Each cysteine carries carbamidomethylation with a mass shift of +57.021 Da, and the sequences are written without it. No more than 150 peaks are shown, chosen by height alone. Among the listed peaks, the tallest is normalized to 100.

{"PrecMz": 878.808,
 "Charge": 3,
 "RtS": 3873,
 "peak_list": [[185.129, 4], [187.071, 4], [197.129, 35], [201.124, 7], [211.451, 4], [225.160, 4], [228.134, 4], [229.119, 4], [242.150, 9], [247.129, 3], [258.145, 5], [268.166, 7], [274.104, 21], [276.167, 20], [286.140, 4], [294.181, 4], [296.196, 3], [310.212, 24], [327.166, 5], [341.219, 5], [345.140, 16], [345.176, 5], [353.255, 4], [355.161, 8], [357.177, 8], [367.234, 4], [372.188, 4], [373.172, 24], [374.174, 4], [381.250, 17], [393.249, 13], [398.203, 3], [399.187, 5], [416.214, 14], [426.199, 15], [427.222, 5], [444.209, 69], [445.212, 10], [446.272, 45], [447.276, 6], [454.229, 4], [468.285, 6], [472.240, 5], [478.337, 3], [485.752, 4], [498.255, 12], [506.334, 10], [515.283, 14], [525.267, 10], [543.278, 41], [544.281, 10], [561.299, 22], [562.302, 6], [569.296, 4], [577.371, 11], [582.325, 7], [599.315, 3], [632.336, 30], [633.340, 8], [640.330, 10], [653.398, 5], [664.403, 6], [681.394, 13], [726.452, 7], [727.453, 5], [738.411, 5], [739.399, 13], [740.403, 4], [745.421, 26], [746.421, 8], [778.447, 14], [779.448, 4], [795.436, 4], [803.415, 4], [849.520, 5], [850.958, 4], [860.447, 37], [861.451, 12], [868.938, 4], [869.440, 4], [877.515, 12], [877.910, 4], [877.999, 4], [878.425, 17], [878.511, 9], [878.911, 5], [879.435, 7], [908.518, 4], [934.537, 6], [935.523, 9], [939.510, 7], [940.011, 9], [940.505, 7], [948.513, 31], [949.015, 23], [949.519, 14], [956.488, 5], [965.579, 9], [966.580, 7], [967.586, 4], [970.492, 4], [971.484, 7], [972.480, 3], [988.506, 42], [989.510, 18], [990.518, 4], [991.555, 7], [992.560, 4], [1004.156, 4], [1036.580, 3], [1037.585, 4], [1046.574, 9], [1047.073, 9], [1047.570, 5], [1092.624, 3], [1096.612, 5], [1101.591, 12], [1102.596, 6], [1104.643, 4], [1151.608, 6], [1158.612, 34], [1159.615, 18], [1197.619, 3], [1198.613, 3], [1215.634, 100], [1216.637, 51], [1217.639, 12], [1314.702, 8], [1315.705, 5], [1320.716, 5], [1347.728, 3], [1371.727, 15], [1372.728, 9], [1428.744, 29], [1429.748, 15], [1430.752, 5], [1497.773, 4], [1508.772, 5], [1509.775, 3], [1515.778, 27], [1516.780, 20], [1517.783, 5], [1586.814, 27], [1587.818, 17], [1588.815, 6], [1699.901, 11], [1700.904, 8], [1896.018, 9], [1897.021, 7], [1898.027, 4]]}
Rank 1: AVSDAVPVPVIASGGVGGLQDLADGITR
ID confidence: 0.99
Calculated monoisotopic mass: 2633.4024 Da
Matched intensity: 81%
Protein's organism: Cupriavidus necator
Fragment annotation:
- y(12), 1215.634
- b(5), 444.209
- y(12) 13C, 1216.637
- y(4), 446.272
- y(9), 988.506
- b(6), 543.278
- y(8), 860.447
- internal VP, 197.129
- y(11), 1158.612
- y(20)^2, 948.513
- y(6), 632.336
- y(15), 1428.744
- y(16), 1515.778
- y(17), 1586.814
- y(7), 745.421
- internal PVI, 310.212
- b(4), 373.172
- y(20)^2 13C, 949.015
- y(5), 561.299
- internal SDA, 274.104
- y(16) 13C, 1516.780
- y(2), 276.167
- y(9) 13C, 989.510
- y(11) 13C, 1159.615
- internal PVIA, 381.250
- y(17) 13C, 1587.818
- b(5)-H2O, 426.199
- y(15) 13C, 1429.748
- y(14), 1371.727
- a(6), 515.283
- a(5), 416.214
- y(20)^2 13C2, 949.519
- internal VPVP, 393.249
- b(8), 739.399
- y(8) 13C, 861.451
- y(10), 1101.591
- y(12) 13C2, 1217.639
- internal PVPVIA, 577.371
- y(18), 1699.901
- b(5) 13C, 445.212
- b(6)-H2O, 525.267
- b(6) 13C, 544.281
- b(7), 640.330
- internal PVPVI, 506.334
- b(10), 935.523
- y(22)^2, 1046.574
- y(14) 13C, 1372.728
- y(20), 1896.018
- internal LQ, 242.150
- y(22)^2 13C, 1047.073
- y(20)-H2O^2 13C, 940.011
- b(4)-H2O, 355.161
- y(13), 1314.702
- y(18) 13C, 1700.904
- internal LQD, 357.177
- y(6) 13C, 633.340
- y(7) 13C, 746.421
- internal AVP, 268.166
- y(9)-NH3, 971.484
- y(20) 13C, 1897.021
- y(20)-H2O^2, 939.510
- y(20)-H2O^2 13C2, 940.505
- internal DL-CO, 201.124
- y(4) 13C, 447.276
- y(17) 13C2, 1588.815
- y(5) 13C, 562.302
- y(10) 13C, 1102.596
- internal PVIAS, 468.285
- y(22)^2 13C2, 1047.570
- y(13) 13C, 1315.705
- y(16) 13C2, 1517.783
- a(4), 345.176
- y(15) 13C2, 1430.752
- b(15), 1320.716
- b(3), 258.145
- internal DAV, 286.140
- internal PVP, 294.181
- y(9)-H2O^2, 485.752
- y(9)-H2O, 970.492
- internal AVPV, 367.234
- b(8) 13C, 740.403
- b(4) 13C, 374.174
- y(9) 13C2, 990.518
- internal GGL, 228.134
- internal DL, 229.119
- y(20) 13C2, 1898.027
- y(16)-H2O, 1497.773
- internal IA, 185.129
- internal DA, 187.071
- internal VPV, 296.196
- y(12)-NH3, 1198.613
- y(12)-H2O^2, 599.315
- y(9)-NH3 13C, 972.480
- y(12)-H2O, 1197.619

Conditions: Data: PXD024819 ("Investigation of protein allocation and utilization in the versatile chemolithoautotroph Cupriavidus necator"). The material is from Cupriavidus necator H16. Bead-beating lysis in urea/TEAB, DTT reduction, chloroacetamide alkylation, Lys-C and trypsin digestion, SPE cleanup; nanoLC C18 (50 cm) 90 min gradient on Q Exactive HF, data-dependent top-8 acquisition, label-free. Conditions of this sample: strain: H16 (DSM 428); genome: GCA_000009285.2; material: whole cells; setting: chemostat steady state; medium: minimal medium, ammonium limitation (fructose carbon source); dilution rate: 0.25 per hour. enzyme=trypsin. How were the spectra acquired? On Q Exactive HF, using HCD.